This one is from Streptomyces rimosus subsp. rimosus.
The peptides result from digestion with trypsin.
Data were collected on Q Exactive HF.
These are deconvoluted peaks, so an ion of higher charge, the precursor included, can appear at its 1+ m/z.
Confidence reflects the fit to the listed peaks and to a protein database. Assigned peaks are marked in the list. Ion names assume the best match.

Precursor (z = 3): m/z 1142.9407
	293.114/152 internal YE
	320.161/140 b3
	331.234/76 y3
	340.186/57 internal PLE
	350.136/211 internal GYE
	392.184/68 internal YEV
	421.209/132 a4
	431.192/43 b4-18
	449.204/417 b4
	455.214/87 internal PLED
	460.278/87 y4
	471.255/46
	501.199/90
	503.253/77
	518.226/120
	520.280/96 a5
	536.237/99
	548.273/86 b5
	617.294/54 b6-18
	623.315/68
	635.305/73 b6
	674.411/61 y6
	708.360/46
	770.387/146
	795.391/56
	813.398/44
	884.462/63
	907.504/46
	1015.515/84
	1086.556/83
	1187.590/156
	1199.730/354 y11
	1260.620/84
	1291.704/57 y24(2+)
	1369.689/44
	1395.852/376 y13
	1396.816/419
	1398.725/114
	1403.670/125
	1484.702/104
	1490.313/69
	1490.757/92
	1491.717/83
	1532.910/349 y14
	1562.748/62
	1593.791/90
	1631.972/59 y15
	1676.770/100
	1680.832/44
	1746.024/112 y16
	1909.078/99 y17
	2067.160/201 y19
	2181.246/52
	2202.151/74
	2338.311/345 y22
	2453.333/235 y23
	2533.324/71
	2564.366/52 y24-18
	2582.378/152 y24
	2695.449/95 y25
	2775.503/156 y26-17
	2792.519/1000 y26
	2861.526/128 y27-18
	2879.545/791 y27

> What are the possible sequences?
VGYEVSPLEDGTLSAYNVHPVPLTTLTIEALK - secure

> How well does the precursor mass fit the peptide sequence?
Compared with the calculated m/z (1142.9396), the error amounts to +1.0 ppm.